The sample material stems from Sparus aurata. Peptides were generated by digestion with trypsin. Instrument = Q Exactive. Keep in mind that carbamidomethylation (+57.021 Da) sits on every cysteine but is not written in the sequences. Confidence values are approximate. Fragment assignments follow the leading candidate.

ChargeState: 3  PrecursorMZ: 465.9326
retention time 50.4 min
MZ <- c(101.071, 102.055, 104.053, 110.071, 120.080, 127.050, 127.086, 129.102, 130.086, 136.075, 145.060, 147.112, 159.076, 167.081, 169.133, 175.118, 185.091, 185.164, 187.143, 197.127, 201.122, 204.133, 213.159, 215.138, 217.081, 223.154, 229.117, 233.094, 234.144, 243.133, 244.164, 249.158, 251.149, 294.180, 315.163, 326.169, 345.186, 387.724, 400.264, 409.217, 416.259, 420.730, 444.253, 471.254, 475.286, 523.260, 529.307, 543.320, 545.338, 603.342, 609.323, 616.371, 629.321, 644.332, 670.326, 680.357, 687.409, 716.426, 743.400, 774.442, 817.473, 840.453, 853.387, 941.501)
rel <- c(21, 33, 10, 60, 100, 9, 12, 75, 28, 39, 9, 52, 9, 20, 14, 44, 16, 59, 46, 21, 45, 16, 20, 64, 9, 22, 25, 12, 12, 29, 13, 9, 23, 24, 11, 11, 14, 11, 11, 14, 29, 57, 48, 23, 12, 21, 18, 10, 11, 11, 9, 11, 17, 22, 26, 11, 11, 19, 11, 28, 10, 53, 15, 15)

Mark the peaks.
175.118 is y1; 400.264 is y3; 529.307 is y4; 644.332 is y5; 743.400 is y6; 840.453 is y7; 420.730 is y7^2; 941.501 is y8; 471.254 is y8^2; 213.159 is b2; 185.164 is a2; 102.055 is immonium E

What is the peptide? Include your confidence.
VLEITPVDEPKR
Est. probability: 0.99

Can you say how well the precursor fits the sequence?
The theoretical m/z is 465.9329, which gives an error of -0.7 ppm.

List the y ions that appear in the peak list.
y1, y3, y4, y5, y6, y7 and y8.

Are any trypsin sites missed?
1, after K11.